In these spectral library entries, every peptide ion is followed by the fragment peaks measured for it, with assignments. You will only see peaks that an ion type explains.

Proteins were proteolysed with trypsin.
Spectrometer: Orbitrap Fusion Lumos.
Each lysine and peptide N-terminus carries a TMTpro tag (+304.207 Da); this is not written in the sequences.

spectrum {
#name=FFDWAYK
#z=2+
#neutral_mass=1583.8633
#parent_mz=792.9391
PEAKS
m/z 305.2141 intensité 84 "cleaved tag"; m/z 424.2881 intensité 19 "a(1)"; m/z 451.3201 intensité 51 "y(1)"; m/z 452.2838 intensité 54 "b(1)"; m/z 571.3547 intensité 11 "a(2)"
m/z 599.3510 intensité 15 "b(2)"; m/z 614.3791 intensité 46 "y(2)"; m/z 685.4207 intensité 37 "y(3)"; m/z 714.3782 intensité 100 "b(3)"; m/z 871.4987 intensité 43 "y(4)"
m/z 872.4583 intensité 16 "a(4)"; m/z 900.4561 intensité 36 "b(4)"; m/z 971.4951 intensité 65 "b(5)"; m/z 986.5255 intensité 15 "y(5)"; m/z 1133.5940 intensité 18 "y(6)"
m/z 1134.5574 intensité 21 "b(6)"
}
Conf.: secure

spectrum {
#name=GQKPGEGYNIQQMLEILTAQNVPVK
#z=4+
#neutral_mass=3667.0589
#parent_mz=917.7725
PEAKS
m/z 243.1090 intensité 3 "internal-QN"; m/z 243.1335 intensité 3 "internal-LE"; m/z 314.1453 intensité 3 "internal-AQN"; m/z 324.2234 intensité 9 "y(3)++"; m/z 342.1759 intensité 3 "internal-QNV"
m/z 374.1744 intensité 3 "internal-MLE"; m/z 451.3199 intensité 22 "y(1)"; m/z 461.8014 intensité 23 "b(3)++"; m/z 550.3884 intensité 6 "y(2)"; m/z 603.3590 intensité 7 "b(6)++"
m/z 647.4403 intensité 100 "y(3)"; m/z 713.4021 intensité 10 "b(8)++"; m/z 746.5092 intensité 9 "y(4)"; m/z 749.4495 intensité 3 "y(11)-H2O++"; m/z 770.4230 intensité 25 "b(9)++"
m/z 826.9648 intensité 31 "b(10)++"; m/z 860.5506 intensité 5 "y(5)"; m/z 890.9938 intensité 29 "b(11)++"; m/z 922.5975 intensité 7 "b(3)"; m/z 955.0235 intensité 37 "b(12)++"
m/z 971.5804 intensité 3 "y(6)-NH3"; m/z 1020.5426 intensité 27 "b(13)++"; m/z 1077.0859 intensité 16 "b(14)++"; m/z 1133.0938 intensité 4 "b(15)-NH3++"; m/z 1141.6067 intensité 41 "b(15)++"
m/z 1198.1486 intensité 13 "b(16)++"; m/z 1254.6921 intensité 4 "b(17)++"; m/z 1296.2089 intensité 3 "b(18)-H2O++"
}
Conf.: secure

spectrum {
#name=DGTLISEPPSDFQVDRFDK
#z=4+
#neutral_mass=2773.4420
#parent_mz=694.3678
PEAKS
m/z 217.0816 intensité 6 "internal-SE"; m/z 305.2143 intensité 10 "cleaved tag"; m/z 397.1708 intensité 4 "internal-PPSD"; m/z 420.2416 intensité 7 "b(1)"; m/z 435.2623 intensité 9 "y(4)++"
m/z 451.3195 intensité 25 "y(1)"; m/z 477.2635 intensité 5 "b(2)"; m/z 553.2879 intensité 15 "y(11)+++"; m/z 560.2996 intensité 15 "b(3)-H2O"; m/z 578.3098 intensité 58 "b(3)"
m/z 585.6389 intensité 39 "y(12)+++"; m/z 673.3880 intensité 12 "b(4)-H2O"; m/z 679.8707 intensité 19 "y(8)++"; m/z 691.3936 intensité 100 "b(4)"; m/z 737.3858 intensité 5 "y(9)++"
m/z 737.8896 intensité 6 "y(9)++ M+1"; m/z 780.9031 intensité 16 "y(10)++"; m/z 804.4764 intensité 17 "b(5)"; m/z 829.4280 intensité 61 "y(11)++"; m/z 873.4976 intensité 15 "b(6)-H2O"
m/z 877.9536 intensité 75 "y(12)++"; m/z 891.5134 intensité 10 "b(6)"; m/z 942.4774 intensité 4 "y(13)++"; m/z 985.9907 intensité 11 "y(14)++"; m/z 1002.5406 intensité 6 "b(7)-H2O"
m/z 1020.5533 intensité 14 "b(7)"
}
Conf.: secure

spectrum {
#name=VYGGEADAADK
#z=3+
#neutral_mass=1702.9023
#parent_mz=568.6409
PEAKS
m/z 187.0709 intensité 27 "internal-GE"; m/z 244.0921 intensité 10 "internal-GGE"; m/z 258.1079 intensité 10 "internal-GEA"; m/z 283.6763 intensité 3 "y(2)++"; m/z 298.1029 intensité 4 "internal-EAD-H2O"
m/z 305.2143 intensité 16 "cleaved tag"; m/z 316.1135 intensité 4 "internal-EAD"; m/z 373.1349 intensité 6 "internal-GEAD"; m/z 376.2875 intensité 10 "a(1)"; m/z 404.2827 intensité 66 "b(1)"
m/z 407.1555 intensité 8 "internal-YGGE"; m/z 451.3197 intensité 65 "y(1)"; m/z 539.3525 intensité 4 "a(2)"; m/z 548.3358 intensité 3 "y(2)-H2O"; m/z 566.3464 intensité 100 "y(2)"
m/z 624.3670 intensité 41 "b(3)"; m/z 637.3840 intensité 58 "y(3)"; m/z 653.3975 intensité 2 "a(4)"; m/z 681.3887 intensité 72 "b(4)"; m/z 708.4213 intensité 10 "y(4)"
m/z 782.4358 intensité 11 "a(5)"; m/z 810.4312 intensité 85 "b(5)"; m/z 823.4489 intensité 8 "y(5)"; m/z 881.4686 intensité 8 "b(6)"; m/z 996.4952 intensité 29 "b(7)"
m/z 1067.5350 intensité 3 "b(8)"
}
Conf.: secure

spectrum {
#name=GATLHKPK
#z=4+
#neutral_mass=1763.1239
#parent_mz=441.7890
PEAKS
m/z 110.0711 intensité 74 "imm. H"; m/z 274.6913 intensité 10 "y(2)++"; m/z 305.2137 intensité 84 "cleaved tag"; m/z 362.2347 intensité 9 "b(1)"; m/z 392.7358 intensité 16 "b(5)++"
m/z 433.2737 intensité 15 "b(2)"; m/z 451.3195 intensité 61 "y(1)"; m/z 490.8421 intensité 18 "y(3)++"; m/z 516.3096 intensité 11 "b(3)-H2O"; m/z 534.3203 intensité 46 "b(3)"
m/z 548.3729 intensité 100 "y(2)"; m/z 559.3691 intensité 7 "y(4)++"; m/z 608.8835 intensité 9 "b(6)++"; m/z 619.4106 intensité 16 "a(4)"; m/z 629.3948 intensité 11 "b(4)-H2O"
m/z 647.4041 intensité 80 "b(4)"
}
Conf.: secure

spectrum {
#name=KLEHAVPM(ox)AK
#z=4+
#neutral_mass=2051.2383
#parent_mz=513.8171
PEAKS
m/z 110.0711 intensité 18 "imm. H"; m/z 209.1032 intensité 1 "internal-HA"; m/z 245.0953 intensité 9 "internal-PM(ox)"; m/z 351.7274 intensité 23 "y(4)-CH4SO++"; m/z 372.9056 intensité 44 "b(4)+++"
m/z 383.7262 intensité 49 "y(4)++"; m/z 396.5847 intensité 17 "b(5)+++"; m/z 425.8038 intensité 9 "b(2)++"; m/z 429.6078 intensité 2 "b(6)+++"; m/z 451.3198 intensité 23 "y(1)"
m/z 490.3253 intensité 100 "b(3)++"; m/z 522.3572 intensité 43 "y(2)"; m/z 558.8548 intensité 64 "b(4)++"; m/z 594.3735 intensité 44 "b(5)++"; m/z 605.3942 intensité 15 "y(3)-CH4SO"
m/z 643.9078 intensité 14 "b(6)++"; m/z 669.3922 intensité 10 "y(3)"; m/z 702.4472 intensité 23 "y(4)-CH4SO"; m/z 766.4450 intensité 13 "y(4)"; m/z 801.5132 intensité 1 "y(5)-CH4SO"
m/z 979.6433 intensité 2 "b(3)"
}
Conf.: secure